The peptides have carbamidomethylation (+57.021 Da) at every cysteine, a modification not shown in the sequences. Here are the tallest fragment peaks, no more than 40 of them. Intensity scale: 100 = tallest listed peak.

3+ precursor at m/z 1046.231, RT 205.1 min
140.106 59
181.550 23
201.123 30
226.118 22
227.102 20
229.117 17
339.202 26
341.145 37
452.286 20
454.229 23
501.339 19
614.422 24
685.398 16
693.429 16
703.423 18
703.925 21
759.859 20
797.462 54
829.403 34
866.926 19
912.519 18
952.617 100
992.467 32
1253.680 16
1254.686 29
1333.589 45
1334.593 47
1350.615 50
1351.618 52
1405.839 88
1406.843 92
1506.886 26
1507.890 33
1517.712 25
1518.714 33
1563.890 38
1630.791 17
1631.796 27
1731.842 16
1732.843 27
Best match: DLDELSRYPEDK[+56.0262]ITPENLPQILLQLK
Certainty: 40%
Precursor neutral mass: 3135.671 Da
Identified fragments:
* 501.339 = y(4)
* 614.422 = y(5)
* 952.617 = y(8)
* 1405.839 = y(12)
* 703.423 = y(12) 2+
* 1506.886 = y(13)
* 229.117 = b(2)
* 829.403 = b(7)
* 992.467 = b(8)
* 1333.589 = b(11)
* 1517.712 = b(12)
* 1630.791 = b(13)
* 1731.842 = b(14)
* 201.123 = a(2)
* 339.202 = internal LPQ
* 341.145 = internal PEN
* 452.286 = internal LPQI
* 454.229 = internal PENL
* 693.429 = internal PQILLQ
* 703.925 = y(12) 2+ isotope
* 1334.593 = b(11) isotope
* 1406.843 = y(12) isotope
* 1507.890 = y(13) isotope
* 1518.714 = b(12) isotope
* 1631.796 = b(13) isotope
* 1732.843 = b(14) isotope

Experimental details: Species in the dataset: Escherichia coli and Homo sapiens. Recorded for this sample: strain: A549; material: cells; treatment: 4% formaldehyde fixation; dose: 1 mM labeling reagent; time: 30 min labeling; medium: Ham's F-12K with 10% FBS. The protease here was trypsin. Run on Orbitrap Eclipse, fragmented with HCD.